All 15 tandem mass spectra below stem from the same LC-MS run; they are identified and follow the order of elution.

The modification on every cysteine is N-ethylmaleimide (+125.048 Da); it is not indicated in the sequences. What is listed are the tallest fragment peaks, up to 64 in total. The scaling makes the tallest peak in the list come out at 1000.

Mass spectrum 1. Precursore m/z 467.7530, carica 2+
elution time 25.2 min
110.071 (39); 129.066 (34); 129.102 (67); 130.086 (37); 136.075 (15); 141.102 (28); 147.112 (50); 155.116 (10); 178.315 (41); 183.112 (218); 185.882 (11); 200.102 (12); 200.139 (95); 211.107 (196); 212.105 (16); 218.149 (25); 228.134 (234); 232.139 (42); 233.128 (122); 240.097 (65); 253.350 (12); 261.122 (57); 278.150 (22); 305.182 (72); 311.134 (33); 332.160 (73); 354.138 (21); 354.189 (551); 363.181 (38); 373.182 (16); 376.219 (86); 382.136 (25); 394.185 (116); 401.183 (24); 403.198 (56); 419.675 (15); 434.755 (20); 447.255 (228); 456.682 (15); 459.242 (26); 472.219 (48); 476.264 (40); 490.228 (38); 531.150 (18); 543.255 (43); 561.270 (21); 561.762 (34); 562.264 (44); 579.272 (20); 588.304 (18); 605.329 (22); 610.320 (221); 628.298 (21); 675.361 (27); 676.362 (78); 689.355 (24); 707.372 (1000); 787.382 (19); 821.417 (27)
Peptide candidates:
* LNPYAASAK - 99%
Peak identities:
  147.112 y1
  218.149 y2
  305.182 y3
  376.219 y4
  447.255 y5
  610.320 y6
  707.372 y7
  354.189 y7²⁺
  821.417 y8
  228.134 b2
  129.102 y1-H2O
  130.086 y1-NH3
  689.355 y7-H2O
  211.107 b2-NH3
  200.139 a2
  459.242 prec-NH3²⁺
  212.105 int. NP
  233.128 int. PY-CO
  261.122 int. PY
  332.160 int. PYA
  403.198 int. PYAA
  490.228 int. PYAAS
  561.270 int. PYAASA
  136.075 imm Y

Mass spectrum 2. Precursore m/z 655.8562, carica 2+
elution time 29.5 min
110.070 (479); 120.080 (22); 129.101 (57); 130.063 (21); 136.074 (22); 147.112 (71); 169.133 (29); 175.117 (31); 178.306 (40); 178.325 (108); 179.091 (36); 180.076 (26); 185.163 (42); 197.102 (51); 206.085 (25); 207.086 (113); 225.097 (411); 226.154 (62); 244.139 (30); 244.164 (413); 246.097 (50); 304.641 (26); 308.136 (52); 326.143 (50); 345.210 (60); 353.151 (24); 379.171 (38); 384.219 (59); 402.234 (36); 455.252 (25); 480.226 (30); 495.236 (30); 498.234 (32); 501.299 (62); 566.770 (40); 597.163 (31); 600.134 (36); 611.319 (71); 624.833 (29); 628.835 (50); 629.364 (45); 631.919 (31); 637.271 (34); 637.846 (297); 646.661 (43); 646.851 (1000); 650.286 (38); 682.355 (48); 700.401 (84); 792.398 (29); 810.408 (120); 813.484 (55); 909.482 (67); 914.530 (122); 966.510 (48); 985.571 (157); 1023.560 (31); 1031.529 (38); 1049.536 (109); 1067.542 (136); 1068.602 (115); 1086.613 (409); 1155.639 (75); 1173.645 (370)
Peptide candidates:
* HSTATLAQVGTPK - 99%
Peak identities:
  147.112 y1
  244.164 y2
  345.210 y3
  402.234 y4
  501.299 y5
  629.364 y6
  700.401 y7
  813.484 y8
  914.530 y9
  985.571 y10
  1086.613 y11
  1173.645 y12
  225.097 b2
  326.143 b3
  498.234 b5
  611.319 b6
  682.355 b7
  810.408 b8
  909.482 b9
  455.252 b9²⁺
  966.510 b10
  1067.542 b11
  129.101 y1-H2O
  226.154 y2-H2O
  384.219 y4-H2O
  1068.602 y11-H2O
  1155.639 y12-H2O
  207.086 b2-H2O
  308.136 b3-H2O
  379.171 b4-H2O
  480.226 b5-H2O
  792.398 b8-H2O
  1049.536 b11-H2O
  197.102 a2
  646.851 prec-H2O²⁺
  110.070 imm H

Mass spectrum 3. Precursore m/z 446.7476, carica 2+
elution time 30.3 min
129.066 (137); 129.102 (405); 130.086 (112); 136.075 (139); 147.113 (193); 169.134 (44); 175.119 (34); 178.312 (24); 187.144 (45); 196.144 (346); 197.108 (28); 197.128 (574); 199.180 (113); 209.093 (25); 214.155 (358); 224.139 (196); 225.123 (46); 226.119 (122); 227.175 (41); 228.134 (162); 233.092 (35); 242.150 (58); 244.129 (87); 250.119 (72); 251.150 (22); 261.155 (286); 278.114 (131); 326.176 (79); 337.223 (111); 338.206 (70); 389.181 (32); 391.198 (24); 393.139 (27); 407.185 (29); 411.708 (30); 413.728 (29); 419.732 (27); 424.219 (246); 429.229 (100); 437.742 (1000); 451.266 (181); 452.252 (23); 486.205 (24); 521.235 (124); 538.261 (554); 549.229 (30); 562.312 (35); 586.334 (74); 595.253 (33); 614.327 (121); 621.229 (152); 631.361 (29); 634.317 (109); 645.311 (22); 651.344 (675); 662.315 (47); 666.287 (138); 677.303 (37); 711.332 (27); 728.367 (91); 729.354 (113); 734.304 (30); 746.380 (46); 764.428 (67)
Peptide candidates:
* QILNYNK - 99%
Peak identities:
  147.113 y1
  261.155 y2
  424.219 y3
  538.261 y4
  651.344 y5
  326.176 y5²⁺
  764.428 y6
  242.150 b2
  746.380 b6
  129.102 y1-H2O
  130.086 y1-NH3
  244.129 y2-NH3
  521.235 y4-NH3
  634.317 y5-NH3
  224.139 b2-H2O
  225.123 b2-NH3
  337.223 b3-H2O
  338.206 b3-NH3
  451.266 b4-H2O
  452.252 b4-NH3
  614.327 b5-H2O
  728.367 b6-H2O
  729.354 b6-NH3
  214.155 a2
  437.742 prec-H2O²⁺
  199.180 int. IL-CO
  227.175 int. IL
  228.134 int. LN
  250.119 int. NY-CO
  278.114 int. NY
  391.198 int. LNY
  136.075 imm Y

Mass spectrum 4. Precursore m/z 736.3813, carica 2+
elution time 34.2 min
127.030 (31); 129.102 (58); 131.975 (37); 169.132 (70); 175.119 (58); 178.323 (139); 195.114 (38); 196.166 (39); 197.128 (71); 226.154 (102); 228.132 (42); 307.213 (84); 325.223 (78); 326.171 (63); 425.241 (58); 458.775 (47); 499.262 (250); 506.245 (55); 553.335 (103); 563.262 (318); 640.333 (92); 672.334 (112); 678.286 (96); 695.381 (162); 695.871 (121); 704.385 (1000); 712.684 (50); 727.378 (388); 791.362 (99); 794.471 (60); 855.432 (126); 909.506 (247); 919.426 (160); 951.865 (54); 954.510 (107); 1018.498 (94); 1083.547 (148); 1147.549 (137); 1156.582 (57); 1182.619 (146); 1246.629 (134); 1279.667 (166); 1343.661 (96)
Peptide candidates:
* KPVEVQLDGPSM(+15.99)R - 99%
Peak identities:
  175.119 y1
  506.245 y4
  563.262 y5
  678.286 y6
  791.362 y7
  919.426 y8
  1018.498 y9
  1147.549 y10
  1246.629 y11
  1343.661 y12
  672.334 y12²⁺
  226.154 b2
  325.223 b3
  553.335 b5
  794.471 b7
  909.506 b8
  499.262 y5-CH4SO
  855.432 y8-CH4SO
  1083.547 y10-CH4SO
  1279.667 y12-CH4SO
  307.213 b3-H2O
  640.333 b12-H2O²⁺
  704.385 prec-CH4SO²⁺
  727.378 prec-H2O²⁺
  169.132 int. PV-CO
  197.128 int. PV
  326.171 int. PVE
  425.241 int. PVEV

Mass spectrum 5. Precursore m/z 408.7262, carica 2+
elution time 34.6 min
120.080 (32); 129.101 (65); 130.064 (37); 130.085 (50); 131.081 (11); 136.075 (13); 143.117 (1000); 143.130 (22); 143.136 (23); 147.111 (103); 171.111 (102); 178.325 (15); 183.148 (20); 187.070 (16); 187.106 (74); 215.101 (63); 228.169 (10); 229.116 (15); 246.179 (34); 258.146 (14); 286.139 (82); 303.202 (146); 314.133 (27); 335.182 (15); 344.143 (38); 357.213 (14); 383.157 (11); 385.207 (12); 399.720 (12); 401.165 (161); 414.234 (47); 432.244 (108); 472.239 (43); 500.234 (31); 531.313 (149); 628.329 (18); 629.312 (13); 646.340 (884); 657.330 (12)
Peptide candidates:
* GIDVEGVK - 99%
Peak identities:
  147.111 y1
  246.179 y2
  303.202 y3
  432.244 y4
  531.313 y5
  646.340 y6
  171.111 b2
  286.139 b3
  385.207 b4
  129.101 y1-H2O
  130.085 y1-NH3
  228.169 y2-H2O
  414.234 y4-H2O
  628.329 y6-H2O
  629.312 y6-NH3
  143.117 a2
  258.146 a3
  357.213 a4
  399.720 prec-H2O²⁺
  187.070 int. EG
  187.106 int. DV-CO
  215.101 int. DV
  229.116 int. ID
  344.143 int. DVE
  401.165 int. DVEG

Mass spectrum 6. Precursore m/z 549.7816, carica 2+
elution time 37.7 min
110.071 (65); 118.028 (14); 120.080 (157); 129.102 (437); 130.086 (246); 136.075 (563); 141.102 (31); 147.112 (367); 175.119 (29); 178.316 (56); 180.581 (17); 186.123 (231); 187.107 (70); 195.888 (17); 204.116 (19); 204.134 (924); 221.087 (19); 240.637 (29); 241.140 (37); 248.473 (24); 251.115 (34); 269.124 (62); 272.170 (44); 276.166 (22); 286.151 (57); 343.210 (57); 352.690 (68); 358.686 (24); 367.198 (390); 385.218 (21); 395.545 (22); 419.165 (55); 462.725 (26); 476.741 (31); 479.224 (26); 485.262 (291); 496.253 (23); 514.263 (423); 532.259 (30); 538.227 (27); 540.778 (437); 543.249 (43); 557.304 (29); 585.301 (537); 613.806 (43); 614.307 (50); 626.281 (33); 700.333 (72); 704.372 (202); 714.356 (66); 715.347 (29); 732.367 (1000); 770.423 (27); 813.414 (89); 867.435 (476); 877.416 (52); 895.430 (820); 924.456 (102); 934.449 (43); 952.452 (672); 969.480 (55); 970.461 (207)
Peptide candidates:
* ERLDAFYGK - 99%
Peak identities:
  147.112 y1
  204.134 y2
  367.198 y3
  700.333 y6
  813.414 y7
  485.262 y8²⁺
  286.151 b2
  514.263 b4
  585.301 b5
  732.367 b6
  895.430 b7
  952.452 b8
  129.102 y1-H2O
  130.086 y1-NH3
  186.123 y2-H2O
  187.107 y2-NH3
  269.124 b2-NH3
  496.253 b4-H2O
  714.356 b6-H2O
  715.347 b6-NH3
  877.416 b7-H2O
  934.449 b8-H2O
  557.304 a5
  704.372 a6
  867.435 a7
  924.456 a8
  540.778 prec-H2O²⁺
  385.218 int. RLD
  120.080 imm F
  136.075 imm Y

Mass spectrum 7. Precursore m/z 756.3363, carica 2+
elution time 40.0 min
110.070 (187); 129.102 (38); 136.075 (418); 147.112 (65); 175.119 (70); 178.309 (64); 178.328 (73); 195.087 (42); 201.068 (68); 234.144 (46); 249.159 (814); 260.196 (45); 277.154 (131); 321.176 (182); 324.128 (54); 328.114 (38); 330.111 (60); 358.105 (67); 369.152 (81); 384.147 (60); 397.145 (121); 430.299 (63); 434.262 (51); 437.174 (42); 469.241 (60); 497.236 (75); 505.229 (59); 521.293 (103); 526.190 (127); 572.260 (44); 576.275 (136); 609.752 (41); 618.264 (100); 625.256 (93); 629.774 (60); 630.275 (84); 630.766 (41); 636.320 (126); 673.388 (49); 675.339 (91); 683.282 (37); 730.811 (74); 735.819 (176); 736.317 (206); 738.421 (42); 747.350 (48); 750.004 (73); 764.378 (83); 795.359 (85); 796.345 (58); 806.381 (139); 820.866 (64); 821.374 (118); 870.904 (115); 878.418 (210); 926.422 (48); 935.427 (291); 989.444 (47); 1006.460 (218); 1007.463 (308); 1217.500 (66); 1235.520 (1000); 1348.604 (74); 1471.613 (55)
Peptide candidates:
* YICENQDSISSK - 99%
Peak identities:
  147.112 y1
  234.144 y2
  321.176 y3
  434.262 y4
  521.293 y5
  636.320 y6
  764.378 y7
  878.418 y8
  1007.463 y9
  1235.520 y10
  618.264 y10²⁺
  1348.604 y11
  277.154 b2
  129.102 y1-H2O
  747.350 y7-NH3
  989.444 y9-H2O
  1217.500 y10-H2O
  609.752 y10-NH3²⁺
  249.159 a2
  330.111 int. CE-CO
  358.105 int. CE
  136.075 imm Y

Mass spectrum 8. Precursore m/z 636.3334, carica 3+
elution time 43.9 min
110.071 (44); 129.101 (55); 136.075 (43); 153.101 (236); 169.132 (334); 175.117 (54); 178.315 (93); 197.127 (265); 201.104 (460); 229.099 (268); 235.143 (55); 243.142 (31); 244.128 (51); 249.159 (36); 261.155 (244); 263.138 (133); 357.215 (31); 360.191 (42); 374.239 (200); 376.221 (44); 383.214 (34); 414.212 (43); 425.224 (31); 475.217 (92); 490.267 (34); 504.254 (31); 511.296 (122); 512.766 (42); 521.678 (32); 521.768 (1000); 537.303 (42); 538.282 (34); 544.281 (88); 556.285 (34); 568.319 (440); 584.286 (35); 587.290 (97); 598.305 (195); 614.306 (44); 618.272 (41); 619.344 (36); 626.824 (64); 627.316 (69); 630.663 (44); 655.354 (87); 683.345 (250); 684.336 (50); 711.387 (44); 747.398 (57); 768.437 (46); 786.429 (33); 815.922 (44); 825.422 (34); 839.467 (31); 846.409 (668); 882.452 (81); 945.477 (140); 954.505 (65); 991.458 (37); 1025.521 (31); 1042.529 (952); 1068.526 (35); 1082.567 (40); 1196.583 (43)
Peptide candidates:
* LYHAAVLADAGNISQAHR - 99%
Peak identities:
  175.117 y1
  383.214 y3
  598.305 y5
  711.387 y6
  825.422 y7
  882.452 y8
  1068.526 y10
  626.824 y12²⁺
  747.398 y15²⁺
  815.922 y16²⁺
  544.281 y16³⁺
  414.212 b3
  556.285 b5
  655.354 b6
  768.437 b7
  839.467 b8
  954.505 b9
  1082.567 b11
  1196.583 b12
  538.282 b5-H2O
  249.159 a2
  630.663 prec-NH3³⁺
  110.071 imm H
  136.075 imm Y

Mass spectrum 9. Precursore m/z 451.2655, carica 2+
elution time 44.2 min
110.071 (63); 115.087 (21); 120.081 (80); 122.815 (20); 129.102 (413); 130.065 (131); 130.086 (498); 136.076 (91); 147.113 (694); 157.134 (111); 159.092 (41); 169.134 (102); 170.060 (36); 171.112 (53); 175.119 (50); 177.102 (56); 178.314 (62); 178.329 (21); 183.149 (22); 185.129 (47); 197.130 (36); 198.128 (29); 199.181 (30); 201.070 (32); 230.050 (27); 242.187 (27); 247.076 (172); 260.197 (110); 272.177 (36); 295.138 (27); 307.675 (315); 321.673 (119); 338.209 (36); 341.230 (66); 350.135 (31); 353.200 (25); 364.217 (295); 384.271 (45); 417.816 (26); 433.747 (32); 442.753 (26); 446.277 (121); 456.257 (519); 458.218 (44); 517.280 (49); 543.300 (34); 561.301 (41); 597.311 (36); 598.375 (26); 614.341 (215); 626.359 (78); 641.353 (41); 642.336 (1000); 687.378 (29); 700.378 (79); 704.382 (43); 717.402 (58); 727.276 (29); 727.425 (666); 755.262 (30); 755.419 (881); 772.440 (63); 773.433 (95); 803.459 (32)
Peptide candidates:
* ALRDWIK - 98%
Peak identities:
  147.113 y1
  260.197 y2
  446.277 y3
  561.301 y4
  717.402 y5
  185.129 b2
  341.230 b3
  456.257 b4
  642.336 b5
  321.673 b5²⁺
  755.419 b6
  129.102 y1-H2O
  130.086 y1-NH3
  242.187 y2-H2O
  700.378 y5-NH3
  157.134 a2
  614.341 a5
  727.425 a6
  442.753 prec-NH3²⁺
  458.218 int. RDW
  159.092 imm W

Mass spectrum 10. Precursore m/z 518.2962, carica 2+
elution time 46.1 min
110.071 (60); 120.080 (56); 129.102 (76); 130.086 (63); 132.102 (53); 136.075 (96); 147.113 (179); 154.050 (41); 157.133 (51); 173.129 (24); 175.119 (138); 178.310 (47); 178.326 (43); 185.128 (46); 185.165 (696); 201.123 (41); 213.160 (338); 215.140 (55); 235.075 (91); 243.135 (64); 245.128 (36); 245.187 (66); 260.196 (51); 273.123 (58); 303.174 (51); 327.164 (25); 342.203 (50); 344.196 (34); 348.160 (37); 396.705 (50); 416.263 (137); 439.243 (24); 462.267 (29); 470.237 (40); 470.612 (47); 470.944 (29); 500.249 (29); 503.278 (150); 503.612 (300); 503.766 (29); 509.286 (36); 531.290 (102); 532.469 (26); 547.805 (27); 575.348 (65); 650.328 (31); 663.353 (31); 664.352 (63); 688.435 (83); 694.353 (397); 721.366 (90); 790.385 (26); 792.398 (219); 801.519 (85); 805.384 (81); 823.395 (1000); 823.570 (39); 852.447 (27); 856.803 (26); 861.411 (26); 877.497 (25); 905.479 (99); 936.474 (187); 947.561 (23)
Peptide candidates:
* SM(+15.99)IIISTVR - 90%
Peak identities:
  175.119 y1
  462.267 y4
  575.348 y5
  688.435 y6
  801.519 y7
  235.075 b2
  348.160 b3
  509.286 prec-H2O²⁺
Probably mixed in: VLEYDLQR, 2+, precursor 518.28. Ions: b2 213.160, b3 342.203, y3 416.263, y4 531.290, y5 694.353, y6 823.395, y7 936.474

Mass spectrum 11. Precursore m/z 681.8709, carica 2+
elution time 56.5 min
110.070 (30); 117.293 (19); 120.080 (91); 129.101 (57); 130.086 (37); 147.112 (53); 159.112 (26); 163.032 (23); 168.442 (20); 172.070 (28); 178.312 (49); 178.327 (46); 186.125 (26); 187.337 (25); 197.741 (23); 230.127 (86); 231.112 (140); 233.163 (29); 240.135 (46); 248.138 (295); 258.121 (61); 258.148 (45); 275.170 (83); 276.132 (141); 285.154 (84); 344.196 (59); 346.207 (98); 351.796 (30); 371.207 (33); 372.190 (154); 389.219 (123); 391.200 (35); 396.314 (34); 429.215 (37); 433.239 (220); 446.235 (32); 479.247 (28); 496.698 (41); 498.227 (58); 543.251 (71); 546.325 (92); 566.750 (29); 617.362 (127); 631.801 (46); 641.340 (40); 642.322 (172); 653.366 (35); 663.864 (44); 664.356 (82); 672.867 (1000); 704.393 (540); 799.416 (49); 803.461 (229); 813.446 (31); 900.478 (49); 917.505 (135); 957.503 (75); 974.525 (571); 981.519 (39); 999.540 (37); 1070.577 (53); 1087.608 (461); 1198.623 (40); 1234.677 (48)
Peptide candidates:
* QFLGNVSALSAQK - 99%
Peak identities:
  147.112 y1
  275.170 y2
  346.207 y3
  433.239 y4
  546.325 y5
  617.362 y6
  704.393 y7
  803.461 y8
  917.505 y9
  974.525 y10
  1087.608 y11
  1234.677 y12
  276.132 b2
  389.219 b3
  446.235 b4
  129.101 y1-H2O
  130.086 y1-NH3
  258.148 y2-NH3
  900.478 y9-NH3
  957.503 y10-NH3
  258.121 b2-H2O
  371.207 b3-H2O
  372.190 b3-NH3
  429.215 b4-NH3
  543.251 b5-NH3
  641.340 b6-H2O
  642.322 b6-NH3
  799.416 b8-H2O
  1198.623 b12-H2O
  248.138 a2
  672.867 prec-H2O²⁺
  172.070 int. GN
  285.154 int. LGN
  120.080 imm F

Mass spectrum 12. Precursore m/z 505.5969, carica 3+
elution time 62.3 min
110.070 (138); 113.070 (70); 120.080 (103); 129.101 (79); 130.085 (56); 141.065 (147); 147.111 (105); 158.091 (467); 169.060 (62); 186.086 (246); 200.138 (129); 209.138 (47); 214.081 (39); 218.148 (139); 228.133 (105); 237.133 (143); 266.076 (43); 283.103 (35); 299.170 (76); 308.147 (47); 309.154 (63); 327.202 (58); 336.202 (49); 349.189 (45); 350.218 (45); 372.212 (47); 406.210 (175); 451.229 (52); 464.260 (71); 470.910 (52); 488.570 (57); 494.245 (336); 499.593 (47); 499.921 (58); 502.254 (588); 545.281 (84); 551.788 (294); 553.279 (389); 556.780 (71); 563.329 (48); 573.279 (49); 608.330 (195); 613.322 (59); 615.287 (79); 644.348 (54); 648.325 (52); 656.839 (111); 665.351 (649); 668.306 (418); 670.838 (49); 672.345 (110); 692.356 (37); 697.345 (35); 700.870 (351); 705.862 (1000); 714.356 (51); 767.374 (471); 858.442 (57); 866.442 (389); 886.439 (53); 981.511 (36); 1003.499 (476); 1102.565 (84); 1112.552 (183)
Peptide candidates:
* NANLVHVVDFGMAK - 99%
Peak identities:
  147.111 y1
  218.148 y2
  349.189 y3
  406.210 y4
  553.279 y5
  668.306 y6
  767.374 y7
  866.442 y8
  1003.499 y9
  502.254 y9²⁺
  1102.565 y10
  551.788 y10²⁺
  608.330 y11²⁺
  665.351 y12²⁺
  700.870 y13²⁺
  186.086 b2
  129.101 y1-H2O
  130.085 y1-NH3
  200.138 y2-H2O
  656.839 y12-NH3²⁺
  692.356 y13-NH3²⁺
  169.060 b2-NH3
  283.103 b3-NH3
  158.091 a2
  499.593 prec-H2O³⁺
  499.921 prec-NH3³⁺
  209.138 int. VH-CO
  228.133 int. NL
  237.133 int. VH
  299.170 int. ANL
  327.202 int. NLV
  336.202 int. VHV
  350.218 int. LVH
  451.229 int. HVVD
  464.260 int. NLVH
  110.070 imm H
  120.080 imm F

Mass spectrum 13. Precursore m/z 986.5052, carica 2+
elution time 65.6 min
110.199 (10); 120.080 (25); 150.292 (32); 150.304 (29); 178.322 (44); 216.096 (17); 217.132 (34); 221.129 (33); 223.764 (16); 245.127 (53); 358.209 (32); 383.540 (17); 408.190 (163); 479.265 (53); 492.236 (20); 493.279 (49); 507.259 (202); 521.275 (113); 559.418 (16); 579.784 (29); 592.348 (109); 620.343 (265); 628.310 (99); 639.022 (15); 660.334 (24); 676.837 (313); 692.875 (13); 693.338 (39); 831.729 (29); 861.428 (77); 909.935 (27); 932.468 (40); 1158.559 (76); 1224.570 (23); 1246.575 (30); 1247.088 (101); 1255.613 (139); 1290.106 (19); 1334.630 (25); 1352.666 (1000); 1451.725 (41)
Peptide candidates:
* IPFYVPPPEAPAPSSSTSK - 90%
Peak identities:
  693.338 y7
  861.428 y9
  932.468 y10
  1158.559 y12
  579.784 y12²⁺
  1255.613 y13
  628.310 y13²⁺
  1352.666 y14
  676.837 y14²⁺
  1451.725 y15
  358.209 b3
  521.275 b4
  620.343 b5
  493.279 a4
  592.348 a5
  217.132 int. PF-CO
  245.127 int. PF
  408.190 int. PFY
  507.259 int. PFYV
  120.080 imm F

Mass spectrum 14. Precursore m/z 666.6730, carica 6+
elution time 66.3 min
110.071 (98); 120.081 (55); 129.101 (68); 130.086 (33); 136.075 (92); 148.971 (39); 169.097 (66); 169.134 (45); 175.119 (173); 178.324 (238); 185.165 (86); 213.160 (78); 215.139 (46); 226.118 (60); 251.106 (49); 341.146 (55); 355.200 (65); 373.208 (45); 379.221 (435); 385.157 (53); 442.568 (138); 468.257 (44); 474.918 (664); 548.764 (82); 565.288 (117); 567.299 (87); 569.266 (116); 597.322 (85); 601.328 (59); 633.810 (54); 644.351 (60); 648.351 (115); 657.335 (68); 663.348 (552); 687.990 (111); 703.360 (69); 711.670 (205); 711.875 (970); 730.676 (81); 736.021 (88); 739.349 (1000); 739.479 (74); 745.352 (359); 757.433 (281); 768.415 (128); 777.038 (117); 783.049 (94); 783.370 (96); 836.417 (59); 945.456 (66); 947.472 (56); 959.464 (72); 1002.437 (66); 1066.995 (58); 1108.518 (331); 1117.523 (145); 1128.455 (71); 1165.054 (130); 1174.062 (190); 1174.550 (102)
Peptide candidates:
* LVMHYVSEHVENAGVHSGDATLILPPQDLDPETVRR - 90%
Peak identities:
  175.119 y1
  757.433 y6
  379.221 y6²⁺
  663.348 y11²⁺
  442.568 y11³⁺
  711.875 y12²⁺
  474.918 y12³⁺
  768.415 y13²⁺
  213.160 b2
  959.464 b8
  548.764 b9²⁺
  945.456 b17²⁺
  687.990 b19³⁺
  1066.995 b20²⁺
  711.670 b20³⁺
  1117.523 b21²⁺
  745.352 b21³⁺
  1174.062 b22²⁺
  783.049 b22³⁺
  703.360 y12-NH3²⁺
  1108.518 b21-H2O²⁺
  1165.054 b22-H2O²⁺
  185.165 a2
  215.139 int. TL
  226.118 int. PQ
  341.146 int. PQD
  110.071 imm H
  136.075 imm Y

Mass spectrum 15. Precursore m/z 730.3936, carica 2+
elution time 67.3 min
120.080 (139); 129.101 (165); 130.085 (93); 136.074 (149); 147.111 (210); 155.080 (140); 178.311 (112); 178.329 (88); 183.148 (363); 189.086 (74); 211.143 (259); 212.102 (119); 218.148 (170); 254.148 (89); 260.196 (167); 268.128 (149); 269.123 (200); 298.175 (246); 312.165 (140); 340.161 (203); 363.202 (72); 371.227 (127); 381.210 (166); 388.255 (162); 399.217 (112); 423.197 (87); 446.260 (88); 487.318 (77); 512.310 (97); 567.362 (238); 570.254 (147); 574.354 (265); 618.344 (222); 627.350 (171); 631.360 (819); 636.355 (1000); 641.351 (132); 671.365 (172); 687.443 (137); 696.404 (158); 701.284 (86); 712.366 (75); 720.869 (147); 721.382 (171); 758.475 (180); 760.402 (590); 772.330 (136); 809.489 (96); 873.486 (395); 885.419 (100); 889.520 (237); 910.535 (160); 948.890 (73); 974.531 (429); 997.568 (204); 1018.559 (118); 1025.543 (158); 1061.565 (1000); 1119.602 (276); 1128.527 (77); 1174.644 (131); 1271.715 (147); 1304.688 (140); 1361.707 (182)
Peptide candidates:
* STPLSTLEPIM(+15.99)VR - 99%
Peak identities:
  631.360 y5
  760.402 y6
  873.486 y7
  974.531 y8
  1061.565 y9
  1174.644 y10
  1271.715 y11
  636.355 y11²⁺
  189.086 b2
  567.362 y5-CH4SO
  696.404 y6-CH4SO
  809.489 y7-CH4SO
  910.535 y8-CH4SO
  997.568 y9-CH4SO
  627.350 y11-H2O²⁺
  268.128 b3-H2O
  381.210 b4-H2O
  721.382 prec-H2O²⁺
  183.148 int. PL-CO
  211.143 int. PL
  298.175 int. PLS
  512.310 int. PLSTL
  641.351 int. PLSTLE

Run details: Organisms in this study: Yarrowia lipolytica and Rhodotorula toruloides. Protein cleavage by trypsin. Fragmentation | HCD.